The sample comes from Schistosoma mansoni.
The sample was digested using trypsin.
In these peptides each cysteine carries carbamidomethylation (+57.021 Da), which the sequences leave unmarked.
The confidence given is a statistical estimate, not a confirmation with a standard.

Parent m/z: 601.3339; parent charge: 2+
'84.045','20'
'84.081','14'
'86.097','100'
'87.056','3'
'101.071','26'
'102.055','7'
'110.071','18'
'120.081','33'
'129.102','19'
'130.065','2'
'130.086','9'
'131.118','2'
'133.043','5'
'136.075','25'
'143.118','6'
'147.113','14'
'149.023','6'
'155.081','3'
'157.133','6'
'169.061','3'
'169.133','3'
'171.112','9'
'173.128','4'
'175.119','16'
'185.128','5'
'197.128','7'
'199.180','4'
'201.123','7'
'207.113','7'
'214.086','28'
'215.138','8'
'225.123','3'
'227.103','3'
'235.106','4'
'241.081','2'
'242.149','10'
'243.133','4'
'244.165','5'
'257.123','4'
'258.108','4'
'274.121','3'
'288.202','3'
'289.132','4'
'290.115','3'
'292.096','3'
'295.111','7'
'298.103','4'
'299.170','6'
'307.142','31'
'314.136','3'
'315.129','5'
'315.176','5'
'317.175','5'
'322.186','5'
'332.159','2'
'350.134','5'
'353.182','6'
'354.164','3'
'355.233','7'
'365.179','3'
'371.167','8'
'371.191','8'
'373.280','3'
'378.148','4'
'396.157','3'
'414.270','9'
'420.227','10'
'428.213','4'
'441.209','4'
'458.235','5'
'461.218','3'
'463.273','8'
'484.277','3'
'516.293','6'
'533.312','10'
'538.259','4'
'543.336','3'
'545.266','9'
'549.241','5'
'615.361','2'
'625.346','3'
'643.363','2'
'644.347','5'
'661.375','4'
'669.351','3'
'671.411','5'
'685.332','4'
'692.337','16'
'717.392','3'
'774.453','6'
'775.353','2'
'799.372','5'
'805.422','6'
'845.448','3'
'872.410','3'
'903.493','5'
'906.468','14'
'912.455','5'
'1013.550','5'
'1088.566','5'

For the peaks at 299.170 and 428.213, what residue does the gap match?
Taking the difference yields 129.043, in agreement with glutamate (E), residue mass 129.043.

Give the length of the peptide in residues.
10 residues in total.

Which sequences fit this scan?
{"LGQELQLICK": "very strong, 99%"}

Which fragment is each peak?
imm E-H2O (84.045) | imm K-NH3 (84.081) | imm L/I (86.097) | imm Q (101.071) | imm E (102.055) | y1-H2O (129.102) | y1-NH3 (130.086) | imm C(cam) (133.043) | a2 (143.118) | y1 (147.113) | b2 (171.112) | y2-H2O (289.132) | y2-NH3 (290.115) | b3 (299.170) | y2 (307.142) | GQE internal (315.129) | QEL-H2O internal (353.182) | LQL internal (355.233) | QEL internal (371.191) | y3 (420.227) | b4 (428.213) | ELQL internal (484.277) | y4 (533.312) | y5-NH3 (644.347) | y5 (661.375) | b6 (669.351) | y6 (774.453) | y7 (903.493) | y8-H2O (1013.550) | y9 (1088.566)
Looks chimeric with: SGM[Oxidation]LNFSEFR, 2+, precursor 602.28. Ions: y1 (175.119) | b3 (292.096) | y2 (322.186) | y4 (538.259) | y5 (685.332) | y6 (799.372) | y7 (912.455)